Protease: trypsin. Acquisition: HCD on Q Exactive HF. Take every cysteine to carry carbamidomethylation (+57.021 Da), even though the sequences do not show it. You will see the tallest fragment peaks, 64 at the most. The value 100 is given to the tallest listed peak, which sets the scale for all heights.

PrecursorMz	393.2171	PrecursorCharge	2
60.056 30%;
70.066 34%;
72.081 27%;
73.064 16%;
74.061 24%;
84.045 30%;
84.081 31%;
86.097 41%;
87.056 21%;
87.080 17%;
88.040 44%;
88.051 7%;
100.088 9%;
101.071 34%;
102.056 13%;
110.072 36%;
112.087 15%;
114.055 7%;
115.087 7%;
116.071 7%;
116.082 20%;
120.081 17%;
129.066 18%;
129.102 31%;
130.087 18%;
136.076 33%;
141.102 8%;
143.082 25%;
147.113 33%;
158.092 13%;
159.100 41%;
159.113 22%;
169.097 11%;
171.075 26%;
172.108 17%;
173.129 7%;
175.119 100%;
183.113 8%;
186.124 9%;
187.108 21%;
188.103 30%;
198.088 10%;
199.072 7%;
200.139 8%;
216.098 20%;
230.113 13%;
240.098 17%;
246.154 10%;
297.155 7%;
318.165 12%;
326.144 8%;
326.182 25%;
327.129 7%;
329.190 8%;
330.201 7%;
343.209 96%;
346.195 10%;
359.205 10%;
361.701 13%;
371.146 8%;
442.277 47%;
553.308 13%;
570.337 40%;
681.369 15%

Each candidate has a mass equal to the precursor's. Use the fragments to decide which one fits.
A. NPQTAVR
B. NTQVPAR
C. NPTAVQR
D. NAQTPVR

The answer is NTQVPAR, option B. Series b and y, matched ions: 1 for A, 6 for B, 1 for C and 1 for D.

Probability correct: 99%
Fragment annotation: 175.119 [y1] | 246.154 [y2] | 343.209 [y3] | 442.277 [y4] | 570.337 [y5] | 216.098 [b2] | 158.092 [y1-NH3] | 326.182 [y3-NH3] | 553.308 [y5-NH3] | 198.088 [b2-H2O] | 199.072 [b2-NH3] | 326.144 [b3-H2O] | 327.129 [b3-NH3] | 87.056 [a1] | 188.103 [a2] | 70.066 [P immonium] | 72.081 [V immonium] | 74.061 [T immonium] | 84.045 [Q-NH3 immonium] | 101.071 [Q immonium] | 112.087 [R-NH3 immonium]